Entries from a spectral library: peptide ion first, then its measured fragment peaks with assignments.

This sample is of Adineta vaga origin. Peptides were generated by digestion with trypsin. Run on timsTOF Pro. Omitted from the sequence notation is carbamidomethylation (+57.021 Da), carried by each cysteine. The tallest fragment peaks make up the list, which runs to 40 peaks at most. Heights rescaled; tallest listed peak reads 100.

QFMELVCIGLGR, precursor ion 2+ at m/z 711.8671
248.13 6
261.09 6 ME internal
275.10 8
385.22 6 y4-NH3
390.15 17 b3-NH3
402.25 21 y4
444.27 7 y8++
488.29 5
497.28 5
517.33 5
518.21 19 b4-H2O
518.25 7
519.19 38 b4-NH3
529.78 5
536.22 6 b4
544.26 6
573.31 5
586.28 9
587.37 6
632.28 25 b5-NH3
644.37 5
648.38 6
651.30 8
655.29 6
675.36 76 y6
690.32 6
697.88 6
730.37 6 b6-H2O
750.39 6
774.43 65 y7
863.77 6
887.51 56 y8
931.46 5
996.44 5
1016.57 20 y9
1018.56 6
1147.59 14 y10
1148.60 23
1404.71 100
1423.74 12
Estimated confidence: almost certain, 99%

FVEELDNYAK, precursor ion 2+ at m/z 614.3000
231.10 6
247.14 8 b2
443.31 10
481.31 6
495.26 6 y4
496.26 8
517.23 7
537.23 7
569.26 7
610.28 25 y5
611.27 10
616.30 19
617.25 6
670.41 14
720.36 7
723.37 24 y6
756.44 35
764.31 9
786.40 16
818.38 6
818.42 6
834.40 10 y7-H2O
852.41 31 y7
856.40 7
869.52 28
900.48 7
905.46 22
963.44 15 y8-H2O
981.45 76 y8
984.55 41
1018.54 14
1080.52 14 y9
1097.63 8
1115.57 9
1115.60 37
1209.72 11
1226.73 100
1406.71 6
1622.77 16
1844.52 12
Estimated confidence: almost certain, 99%

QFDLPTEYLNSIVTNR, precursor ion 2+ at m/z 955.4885
328.15 6 PTE internal
373.15 8 b3-H2O
374.14 7 b3-NH3
390.21 14 y3
391.16 33 b3
458.24 6
463.22 8
476.25 12 a4
486.24 12 b4-H2O
487.22 9 b4-NH3
489.28 10 y4
504.24 47 b4
542.33 5
601.30 5 b5
602.36 6 y5
604.30 6 PTEYL internal
689.40 10 y6
794.38 8
796.35 7
803.44 25 y7
813.38 9 b7-H2O
831.39 8 b7
916.52 16 y8
938.46 7
1079.59 16 y9
1093.63 12
1107.52 6 b9
1208.62 8 y10
1308.66 11
1311.67 6
1388.71 12 y12-H2O
1406.73 88 y12
1519.82 11 y13
1634.85 6 y14
1891.95 94
1908.86 27
1909.04 17
1909.96 100 precursor
3826.95 6
5000.00 61
Estimated confidence: almost certain, 99%